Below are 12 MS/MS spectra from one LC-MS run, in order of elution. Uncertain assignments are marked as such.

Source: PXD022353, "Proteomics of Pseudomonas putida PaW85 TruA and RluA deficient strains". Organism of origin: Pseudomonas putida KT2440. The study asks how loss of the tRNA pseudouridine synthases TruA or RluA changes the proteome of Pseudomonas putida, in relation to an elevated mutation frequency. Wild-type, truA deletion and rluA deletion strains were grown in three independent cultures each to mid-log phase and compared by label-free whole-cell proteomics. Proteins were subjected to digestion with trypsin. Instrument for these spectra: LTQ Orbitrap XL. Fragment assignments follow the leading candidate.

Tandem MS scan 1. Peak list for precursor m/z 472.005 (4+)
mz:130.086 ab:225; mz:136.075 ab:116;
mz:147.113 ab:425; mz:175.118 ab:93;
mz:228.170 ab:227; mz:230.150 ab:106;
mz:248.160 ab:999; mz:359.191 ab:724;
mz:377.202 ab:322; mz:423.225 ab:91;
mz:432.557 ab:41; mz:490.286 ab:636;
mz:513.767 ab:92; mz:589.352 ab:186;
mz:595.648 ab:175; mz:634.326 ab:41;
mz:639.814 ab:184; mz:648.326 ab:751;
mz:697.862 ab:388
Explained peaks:
147.113 y1 +K
248.160 y2 +T
377.202 y3 +E
490.286 y4 +I
589.352 y5 +V
513.767 y9^2
595.648 y15^3
228.170 b2 +VK
648.326 b11^2
432.557 b11^3
697.862 b12^2 +V
130.086 y1-NH3
230.150 y2-H2O
359.191 y3-H2O
639.814 b11-NH3^2
136.075 immonium Y
Candidates, best first:
* VKQYKNPHNGEVIETK selected as M+1 (0.99)
Neutral mass: 1883.991 Da (M+1 peak)

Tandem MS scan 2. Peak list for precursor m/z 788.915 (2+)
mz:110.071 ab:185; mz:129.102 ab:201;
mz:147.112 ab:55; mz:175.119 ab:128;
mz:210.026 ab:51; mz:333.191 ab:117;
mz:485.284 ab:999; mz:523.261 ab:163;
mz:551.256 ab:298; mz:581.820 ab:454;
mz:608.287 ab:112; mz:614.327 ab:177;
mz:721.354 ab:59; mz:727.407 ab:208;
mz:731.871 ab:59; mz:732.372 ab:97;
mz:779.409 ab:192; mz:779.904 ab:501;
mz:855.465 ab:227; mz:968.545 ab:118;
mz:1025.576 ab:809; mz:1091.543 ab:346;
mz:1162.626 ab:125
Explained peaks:
175.119 y1 +R
485.284 y4 +PVN
614.327 y5 +E
727.407 y6 +L
855.465 y7 +Q
968.545 y8 +L
1025.576 y9 +G
1162.626 y10 +H
581.820 y10^2
731.871 y13^2 +GNE
551.256 b5
608.287 b6 +G
721.354 b7 +L
1091.543 b10 +QLE
523.261 a5
779.409 p-H2O^2
779.904 p-NH3^2
110.071 immonium H
732.372 y13^2 iso1
Candidates, best first:
* IGNEHGLQLEPVNR selected as M+1 (0.99)
Neutral mass: 1575.815 Da (M+1 peak)

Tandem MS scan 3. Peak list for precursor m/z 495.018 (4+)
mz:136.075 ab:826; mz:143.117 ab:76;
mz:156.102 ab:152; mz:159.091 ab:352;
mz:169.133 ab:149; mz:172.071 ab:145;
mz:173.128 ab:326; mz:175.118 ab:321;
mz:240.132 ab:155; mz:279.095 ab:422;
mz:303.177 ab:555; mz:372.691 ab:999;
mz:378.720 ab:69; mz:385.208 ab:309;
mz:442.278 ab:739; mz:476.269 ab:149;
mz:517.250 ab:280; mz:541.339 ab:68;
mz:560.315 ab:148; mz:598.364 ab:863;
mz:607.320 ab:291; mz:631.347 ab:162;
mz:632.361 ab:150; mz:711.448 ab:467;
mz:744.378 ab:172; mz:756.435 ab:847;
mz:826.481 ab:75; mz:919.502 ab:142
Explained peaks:
175.118 y1 +R
303.177 y2 +Q
756.435 y6
378.720 y6^2
919.502 y7 +Y
517.250 b4
136.075 immonium Y
159.091 immonium W
Candidates, best first:
* MRQTVAAIWYPIKDQR selected as M+1 (0.85)
* none of these (0.15)
Neutral mass: 1976.043 Da (M+1 peak)

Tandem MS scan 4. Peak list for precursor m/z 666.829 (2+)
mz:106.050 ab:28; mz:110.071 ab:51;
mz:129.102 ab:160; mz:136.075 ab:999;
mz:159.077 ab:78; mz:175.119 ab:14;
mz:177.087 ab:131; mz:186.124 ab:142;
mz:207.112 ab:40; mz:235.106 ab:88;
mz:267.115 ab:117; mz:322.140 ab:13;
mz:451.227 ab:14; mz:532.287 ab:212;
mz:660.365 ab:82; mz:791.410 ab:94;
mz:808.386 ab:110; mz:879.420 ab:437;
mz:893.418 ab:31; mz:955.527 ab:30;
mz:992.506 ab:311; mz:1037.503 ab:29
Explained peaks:
106.050 y1 +S
177.087 y2 +A
451.227 b4
808.386 b7 +LED
879.420 b8 +A
992.506 b9 +L
159.077 y2-H2O
322.140 y3-H2O
207.112 internal YA-CO
235.106 internal YA
110.071 immonium H
136.075 immonium Y
Candidates, best first:
* AIHELEDALYAS selected as M+1 (0.99)
Neutral mass: 1331.643 Da (M+1 peak)

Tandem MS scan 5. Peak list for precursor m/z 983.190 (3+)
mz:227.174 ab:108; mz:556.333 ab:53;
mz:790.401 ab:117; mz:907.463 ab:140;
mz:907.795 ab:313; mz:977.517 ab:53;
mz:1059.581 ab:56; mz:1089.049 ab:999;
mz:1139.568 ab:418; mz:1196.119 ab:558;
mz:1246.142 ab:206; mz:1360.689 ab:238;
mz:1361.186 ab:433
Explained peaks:
790.401 y13^2
1089.049 y18^2
1139.568 y19^2 +T
1196.119 y20^2 +L
1360.689 y23^2 +TEV
907.463 y23^3
227.174 b2 +LI
556.333 b5 +TEV
907.795 y23^3 iso1
1361.186 y23^2 iso1
Candidates, best first:
* LITEVLTPAWKDGREHLNEVIENNR selected as M+1 (0.60)
* none of these (0.40)
Neutral mass: 2946.548 Da (M+1 peak)

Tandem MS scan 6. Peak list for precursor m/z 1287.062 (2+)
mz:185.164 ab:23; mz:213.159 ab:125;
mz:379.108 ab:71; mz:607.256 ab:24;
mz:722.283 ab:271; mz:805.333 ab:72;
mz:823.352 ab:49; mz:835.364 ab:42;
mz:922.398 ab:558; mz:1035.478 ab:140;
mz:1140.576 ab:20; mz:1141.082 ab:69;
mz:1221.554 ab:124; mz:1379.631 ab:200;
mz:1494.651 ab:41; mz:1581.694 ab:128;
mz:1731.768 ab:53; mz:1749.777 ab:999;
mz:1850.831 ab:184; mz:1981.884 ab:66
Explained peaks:
607.256 y5
722.283 y6 +D
835.364 y7 +I
922.398 y8 +S
1035.478 y9 +I
1221.554 y10 +W
1379.631 y12 +GT
1494.651 y13 +D
1581.694 y14 +S
1749.777 y16 +PA
1981.884 y18 +MT
213.159 b2 +IV
823.352 b7
1850.831 b17
1731.768 y16-H2O
805.333 b7-H2O
185.164 a2
379.108 internal MSC[Carbamidomethyl]
Candidates, best first:
* IVMSC[Carbamidomethyl]MTPASDGTWISIDDEESK selected as M+1 (0.85)
* IVMSC[Carbamidomethyl]MTPASDGTWISIEDDESK selected as M+1 (0.10)
The fragments do not clearly separate these candidates.
Neutral mass: 2572.109 Da (M+1 peak)

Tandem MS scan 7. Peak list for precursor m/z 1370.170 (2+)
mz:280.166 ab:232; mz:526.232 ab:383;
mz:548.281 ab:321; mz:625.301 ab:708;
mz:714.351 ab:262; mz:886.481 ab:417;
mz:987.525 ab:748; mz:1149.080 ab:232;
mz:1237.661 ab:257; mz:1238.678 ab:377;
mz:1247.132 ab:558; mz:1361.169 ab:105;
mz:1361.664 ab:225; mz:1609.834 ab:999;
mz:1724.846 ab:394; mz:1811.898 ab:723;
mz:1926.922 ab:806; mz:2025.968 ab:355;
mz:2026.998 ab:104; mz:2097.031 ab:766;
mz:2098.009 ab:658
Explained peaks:
548.281 y4
886.481 y8
987.525 y9 +T
1237.661 y11 +HI
1609.834 y15
1724.846 y16 +N[Deamidated]
1811.898 y17 +S
1926.922 y18 +D
2025.968 y19 +V
2097.031 y20 +A
1149.080 y22^2 +TV
1247.132 y24^2 +PV
714.351 b7
526.232 b5-H2O
625.301 b6-H2O
1361.169 p-H2O^2
1361.664 p-NH3^2
Candidates, best first:
* DMPVTVAVDSN[Deamidated]GESVHITGPALWQSK (0.45)
* DMPVTVAVDSN[Deamidated]GESVHITGPAIWQSK (0.45)
Leucine and isoleucine cannot be told apart here.
Neutral mass: 2738.325 Da

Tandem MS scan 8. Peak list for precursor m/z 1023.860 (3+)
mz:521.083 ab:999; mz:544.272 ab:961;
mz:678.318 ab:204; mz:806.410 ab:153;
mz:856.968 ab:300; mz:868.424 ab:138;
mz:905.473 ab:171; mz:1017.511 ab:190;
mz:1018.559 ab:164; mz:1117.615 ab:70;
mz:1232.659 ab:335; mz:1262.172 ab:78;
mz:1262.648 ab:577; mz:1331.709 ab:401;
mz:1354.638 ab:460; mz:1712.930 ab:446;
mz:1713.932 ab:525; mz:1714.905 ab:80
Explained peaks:
678.318 y6
806.410 y7 +K
905.473 y8 +V
1018.559 y9 +L
1117.615 y10 +V
1232.659 y11 +D
1331.709 y12 +V
1712.930 y16
856.968 y16^2
1262.172 y24^2
544.272 b5
1354.638 b13
868.424 b17^2
1017.511 b10-H2O
1713.932 y16 iso1
Candidates, best first:
* KQASEPGHISTSMPGNIVDVLVKEGDMVK selected as M+3 (0.65)
* KQATDPGHVSTTMPGNIVDVLVKEGDMVK selected as M+3 (0.25)
The fragments do not clearly separate these candidates.
Neutral mass: 3068.558 Da (M+3 peak)

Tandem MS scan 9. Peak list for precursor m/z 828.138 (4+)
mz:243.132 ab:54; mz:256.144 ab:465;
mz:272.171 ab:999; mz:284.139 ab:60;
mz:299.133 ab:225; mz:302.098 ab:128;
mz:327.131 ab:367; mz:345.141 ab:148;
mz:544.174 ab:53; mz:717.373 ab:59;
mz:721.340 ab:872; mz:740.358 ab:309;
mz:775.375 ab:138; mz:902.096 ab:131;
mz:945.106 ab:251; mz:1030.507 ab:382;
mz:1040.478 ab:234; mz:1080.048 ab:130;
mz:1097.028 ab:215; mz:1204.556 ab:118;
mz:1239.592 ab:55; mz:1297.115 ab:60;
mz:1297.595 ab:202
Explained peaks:
740.358 y6
1040.478 y8 +YH
1097.028 y17^2
1239.592 y20^2 +ADV
1297.115 y21^2 +D
345.141 b4
327.131 b4-H2O
302.098 internal DAD
Candidates, best first:
* ESGAIEQDADVIMFVYRDEVYHPETEHK selected as M+2 (0.60)
* none of these (0.40)
Neutral mass: 3308.523 Da (M+2 peak)

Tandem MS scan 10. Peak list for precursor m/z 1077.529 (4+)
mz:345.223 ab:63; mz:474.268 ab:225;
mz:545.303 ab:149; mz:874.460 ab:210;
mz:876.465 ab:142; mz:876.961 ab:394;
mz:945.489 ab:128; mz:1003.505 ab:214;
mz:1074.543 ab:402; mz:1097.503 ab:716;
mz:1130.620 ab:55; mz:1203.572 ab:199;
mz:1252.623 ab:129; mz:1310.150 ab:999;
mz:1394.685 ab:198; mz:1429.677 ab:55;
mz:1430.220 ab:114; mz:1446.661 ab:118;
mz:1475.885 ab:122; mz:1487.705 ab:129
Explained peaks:
345.223 y3 +VAR
474.268 y4 +E
545.303 y5 +A
874.460 y8 +DTL
1003.505 y9 +E
1074.543 y10 +A
1203.572 y11 +E
1446.661 y13 +DQ
1130.620 b21^2
1252.623 b23^2 +DE
1310.150 b24^2 +D
Candidates, best first:
* AEAAAGREFDQVVLGRPVFFVDEDPAADQEAEDTLAEVAR selected as M+3 (0.90)
Neutral mass: 4306.087 Da (M+3 peak)

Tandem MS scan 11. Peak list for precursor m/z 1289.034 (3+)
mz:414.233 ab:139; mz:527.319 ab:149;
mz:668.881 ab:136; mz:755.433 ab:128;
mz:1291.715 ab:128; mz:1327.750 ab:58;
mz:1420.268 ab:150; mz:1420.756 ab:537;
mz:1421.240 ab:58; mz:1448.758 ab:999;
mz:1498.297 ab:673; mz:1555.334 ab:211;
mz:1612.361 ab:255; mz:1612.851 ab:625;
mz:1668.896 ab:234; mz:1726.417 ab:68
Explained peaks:
668.881 y12^2
1291.715 y24^2
1420.268 y27^2 +GEA
1448.758 y28^2 +G
1498.297 y29^2 +V
1612.361 y31^2 +DI
1668.896 y32^2 +L
414.233 b4
527.319 b5 +L
755.433 b7 +LD
1612.851 y31^2 iso1
Candidates, best first:
* ATQLLLDIVGGEAGPVVEAVSEQHLPQVAPVTLRAER selected as M+2 (0.75)
* ATQLILDIVGGEAGPIVEAVSEQHLPNVAPVTLRAER selected as M+2 (0.15)
The fragments do not clearly separate these candidates.
Neutral mass: 3864.080 Da (M+2 peak)

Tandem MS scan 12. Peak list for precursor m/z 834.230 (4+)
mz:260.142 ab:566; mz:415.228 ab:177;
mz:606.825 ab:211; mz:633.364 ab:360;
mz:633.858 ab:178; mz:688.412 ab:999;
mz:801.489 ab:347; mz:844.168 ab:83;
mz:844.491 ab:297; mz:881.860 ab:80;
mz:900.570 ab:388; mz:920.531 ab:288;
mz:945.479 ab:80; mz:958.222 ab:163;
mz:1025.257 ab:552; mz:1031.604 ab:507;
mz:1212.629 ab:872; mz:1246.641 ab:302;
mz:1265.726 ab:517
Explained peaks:
688.412 y6
801.489 y7 +I
900.570 y8 +V
1031.604 y9 +M
1265.726 y11 +PH
633.364 y11^2
844.168 y22^3
881.860 y23^3 +L
1025.257 y27^3
260.142 b2 +MK
Candidates, best first:
* MKSTIELPLLPLRDVVVYPHMVIPLFVGR selected as M+1 (0.45)
* MKTTLDLPLLPLRDVVVYPHMVIPLFVGR selected as M+1 (0.45)
The fragments do not clearly separate these candidates.
Neutral mass: 3332.891 Da (M+1 peak)